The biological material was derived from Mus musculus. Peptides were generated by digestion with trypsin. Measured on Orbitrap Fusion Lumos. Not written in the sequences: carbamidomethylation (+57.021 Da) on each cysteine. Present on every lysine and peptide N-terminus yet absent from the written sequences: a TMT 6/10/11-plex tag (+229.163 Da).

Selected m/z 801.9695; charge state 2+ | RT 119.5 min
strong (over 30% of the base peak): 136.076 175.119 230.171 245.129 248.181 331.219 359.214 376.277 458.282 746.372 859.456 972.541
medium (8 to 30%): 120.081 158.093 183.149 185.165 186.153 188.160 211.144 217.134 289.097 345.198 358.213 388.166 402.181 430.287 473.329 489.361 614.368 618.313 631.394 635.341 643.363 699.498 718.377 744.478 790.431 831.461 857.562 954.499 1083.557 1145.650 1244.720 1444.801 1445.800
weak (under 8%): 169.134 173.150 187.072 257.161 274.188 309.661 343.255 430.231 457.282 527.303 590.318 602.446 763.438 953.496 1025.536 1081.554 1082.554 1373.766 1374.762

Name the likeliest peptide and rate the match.
  EVCQLLPFLVR | secure

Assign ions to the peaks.
imm(F) 120.081; y1-NH3 158.093; y1 175.119; internal LP-CO 183.149; internal LP 211.144; internal PF-CO 217.134; intact tag 230.171; internal PF 245.129; y2-NH3 257.161; y2 274.188; internal CQ 289.097; a1 331.219; internal LPF 358.213; b1 359.214; internal VCQ 388.166; internal CQL 402.181; a2 430.287; internal PFLV 457.282; b2 458.282; a3 590.318; y5-NH3 614.368; b3 618.313; y5 631.394; a4 718.377; y6 744.478; b4 746.372; a5 831.461; y7 857.562; b5 859.456; b6 972.541; y9 1145.650; y10 1244.720

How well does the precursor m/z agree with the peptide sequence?
The computed m/z is 801.9656; the error is therefore +4.9 ppm.

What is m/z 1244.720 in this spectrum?
That peak, m/z 1244.720, is y10: the last 10 residues (VCQLLPFLVR), charge 1+.

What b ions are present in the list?
b1, b2, b3, b4, b5 and b6.